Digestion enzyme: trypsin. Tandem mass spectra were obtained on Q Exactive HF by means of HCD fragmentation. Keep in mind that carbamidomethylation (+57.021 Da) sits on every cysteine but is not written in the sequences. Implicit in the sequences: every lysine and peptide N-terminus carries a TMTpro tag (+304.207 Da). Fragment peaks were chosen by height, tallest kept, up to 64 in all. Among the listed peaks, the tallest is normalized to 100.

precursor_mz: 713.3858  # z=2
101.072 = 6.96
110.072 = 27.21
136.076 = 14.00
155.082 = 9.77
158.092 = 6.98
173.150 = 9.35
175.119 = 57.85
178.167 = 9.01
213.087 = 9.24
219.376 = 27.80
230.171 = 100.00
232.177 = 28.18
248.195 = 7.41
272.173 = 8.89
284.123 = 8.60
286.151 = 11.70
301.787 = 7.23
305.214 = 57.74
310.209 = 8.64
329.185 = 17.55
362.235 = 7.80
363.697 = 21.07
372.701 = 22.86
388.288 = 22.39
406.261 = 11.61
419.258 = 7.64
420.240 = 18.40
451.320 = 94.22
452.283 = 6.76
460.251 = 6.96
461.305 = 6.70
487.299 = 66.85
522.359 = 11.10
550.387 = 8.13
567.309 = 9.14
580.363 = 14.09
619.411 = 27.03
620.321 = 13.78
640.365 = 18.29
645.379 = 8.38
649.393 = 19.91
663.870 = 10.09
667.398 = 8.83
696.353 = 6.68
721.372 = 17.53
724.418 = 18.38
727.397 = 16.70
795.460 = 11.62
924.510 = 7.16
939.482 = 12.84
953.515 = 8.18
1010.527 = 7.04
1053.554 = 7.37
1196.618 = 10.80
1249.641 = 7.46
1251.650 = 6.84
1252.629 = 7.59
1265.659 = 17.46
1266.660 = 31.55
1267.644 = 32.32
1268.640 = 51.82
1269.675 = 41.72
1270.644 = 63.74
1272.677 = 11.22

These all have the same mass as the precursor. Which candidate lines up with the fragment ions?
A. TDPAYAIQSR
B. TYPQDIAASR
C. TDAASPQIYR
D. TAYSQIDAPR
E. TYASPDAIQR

E, peptide TYASPDAIQR.

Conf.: very high, 99%
Ion assignments: 101.072 -> imm(Q), 136.076 -> imm(Y), 158.092 -> y1-NH3, 175.119 -> y1, 286.151 -> y2-NH3, 305.214 -> cleaved tag, 406.261 -> b1, 487.299 -> y4, 640.365 -> b3, 727.397 -> b4, 939.482 -> b6, 1010.527 -> b7, 1251.650 -> b9